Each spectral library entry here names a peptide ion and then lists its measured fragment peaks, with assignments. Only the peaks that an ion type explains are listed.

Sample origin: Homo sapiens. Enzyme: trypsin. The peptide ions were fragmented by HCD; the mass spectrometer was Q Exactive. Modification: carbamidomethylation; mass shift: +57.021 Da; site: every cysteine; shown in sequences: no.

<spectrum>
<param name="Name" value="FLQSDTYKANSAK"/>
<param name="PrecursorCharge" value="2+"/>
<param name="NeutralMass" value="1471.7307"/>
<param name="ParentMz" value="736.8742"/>
<mz_array>101.0713 120.0809 129.1022 130.0862 147.1127 216.0978 218.1497 233.1647 242.1497 261.1596 305.1817 331.1245 389.2180 419.2243 472.2509 490.2613 542.7662 597.7897 598.2856 606.7948 618.3555 663.3373 728.3585 781.4189 882.4663 997.4932 1066.5117 1067.5040 1084.5250 1194.5741 1195.5601 1212.5834</mz_array>
<intensity_array>45 67 21 10 21 6 7 100 11 35 9 5 14 11 7 28 8 34 48 24 20 20 6 17 29 29 9 12 87 11 35 41</intensity_array>
<ann>"Q immonium" "F immonium" "y1-18" "y1-17" "y1" "int(QS)" "y2" "a2" "int(LQ)" "b2" "y3" "int(QSD)" "b3" "y4" "y5-18" "y5" "y10(2+)" "y11-18(2+)" "y11-17(2+)" "y11(2+)" "y6" "y12(2+)" "prec-17(2+)" "y7" "y8" "y9" "y10-18" "y10-17" "y10" "y11-18" "y11-17" "y11"</ann>
</spectrum>
ID confidence: 0.99

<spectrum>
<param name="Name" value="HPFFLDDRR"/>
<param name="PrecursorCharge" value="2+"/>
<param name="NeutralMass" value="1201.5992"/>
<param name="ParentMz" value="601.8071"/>
<mz_array>110.0714 120.0809 175.1188 235.1186 331.2194 364.1761 484.7515 524.2710 533.2761 592.7989 854.3818</mz_array>
<intensity_array>72 18 100 62 41 45 18 18 68 57 23</intensity_array>
<ann>"H immonium" "F immonium" "y1" "b2" "y2" "b3-18" "y7(2+)" "y8-18(2+)" "y8(2+)" "prec-18(2+)" "b7-18"</ann>
</spectrum>
ID confidence: 0.95